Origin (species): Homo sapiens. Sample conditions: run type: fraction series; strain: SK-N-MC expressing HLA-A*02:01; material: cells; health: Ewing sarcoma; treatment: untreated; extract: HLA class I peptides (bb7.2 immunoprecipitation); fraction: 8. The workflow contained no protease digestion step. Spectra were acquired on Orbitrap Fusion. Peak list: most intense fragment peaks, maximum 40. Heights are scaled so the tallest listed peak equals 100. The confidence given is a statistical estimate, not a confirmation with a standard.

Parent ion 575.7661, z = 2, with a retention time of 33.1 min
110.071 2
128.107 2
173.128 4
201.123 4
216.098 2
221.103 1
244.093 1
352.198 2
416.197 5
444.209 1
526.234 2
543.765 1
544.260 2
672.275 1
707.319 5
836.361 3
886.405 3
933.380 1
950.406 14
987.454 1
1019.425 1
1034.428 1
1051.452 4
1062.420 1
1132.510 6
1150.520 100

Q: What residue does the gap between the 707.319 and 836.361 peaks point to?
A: The gap amounts to 129.042; the matching residue is glutamate (E) at residue mass 129.043.

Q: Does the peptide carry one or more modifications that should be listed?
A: Yes, it carries oxidation on M8.

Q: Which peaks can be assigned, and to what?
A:
416.197  y3
544.260  y4
707.319  y5
836.361  y6
950.406  y7
1051.452  y8
526.234  y8²⁺
201.123  b2
444.209  b4
1019.425  b8
352.198  y3-CH4SO
886.405  y7-CH4SO
933.380  y7-NH3
987.454  y8-CH4SO
1034.428  y8-NH3
173.128  a2
543.765  precursor-CH4SO²⁺
1150.520  precursor
110.071  imm H

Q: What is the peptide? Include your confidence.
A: VTNEYQHM(ox)L [99%]

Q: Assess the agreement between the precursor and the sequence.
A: The mass error is +4.5 ppm, as the calculated m/z is 575.7635.